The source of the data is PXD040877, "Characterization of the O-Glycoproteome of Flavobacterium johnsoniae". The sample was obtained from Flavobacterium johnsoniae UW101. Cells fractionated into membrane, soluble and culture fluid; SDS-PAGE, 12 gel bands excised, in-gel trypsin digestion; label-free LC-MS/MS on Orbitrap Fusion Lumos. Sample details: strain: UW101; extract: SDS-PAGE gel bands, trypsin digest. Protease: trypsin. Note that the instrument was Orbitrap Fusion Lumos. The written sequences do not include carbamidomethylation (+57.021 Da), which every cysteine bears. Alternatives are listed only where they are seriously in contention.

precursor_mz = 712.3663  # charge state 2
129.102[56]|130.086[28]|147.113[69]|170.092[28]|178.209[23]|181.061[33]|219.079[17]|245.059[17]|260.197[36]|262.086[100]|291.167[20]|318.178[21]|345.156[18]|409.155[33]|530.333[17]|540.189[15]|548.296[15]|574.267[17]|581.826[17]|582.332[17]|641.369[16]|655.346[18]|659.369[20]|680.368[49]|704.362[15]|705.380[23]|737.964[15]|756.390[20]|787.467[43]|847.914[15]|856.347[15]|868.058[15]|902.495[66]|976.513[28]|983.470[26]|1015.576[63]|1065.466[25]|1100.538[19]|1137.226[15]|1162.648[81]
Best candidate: NM[Oxidation]FLDKEGNVIK - 0.99
Mods: oxidation on M2
Molecular formula: C62H102N16O20S
Calculated monoisotopic mass: 1422.7177 Da
Precursor mass error: +0.2 ppm
Intensity explained: 68%
Bonds covered: 10 of 11
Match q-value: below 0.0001
Protein match: Glutathione hydrolase proenzyme (Fjoh_4506, A5FBB1)
Organism: Flavobacterium johnsoniae
Residues the ladder does not order: G8-N9
Peak identities: 147.113 y1, 260.197 y2, 530.333 y5, 659.369 y6, 787.467 y7, 902.495 y8, 1015.576 y9, 1162.648 y10, 581.826 y10 2+, 655.346 y11 2+, 262.086 b2, 409.155 b3, 1065.466 b9, 129.102 y1-H2O, 130.086 y1-NH3, 641.369 y6-H2O, 245.059 b2-NH3, 345.156 b3-CH4SO, 1100.538 b10-CH4SO, 680.368 precursor-CH4SO 2+, 582.332 y10 2+ isotope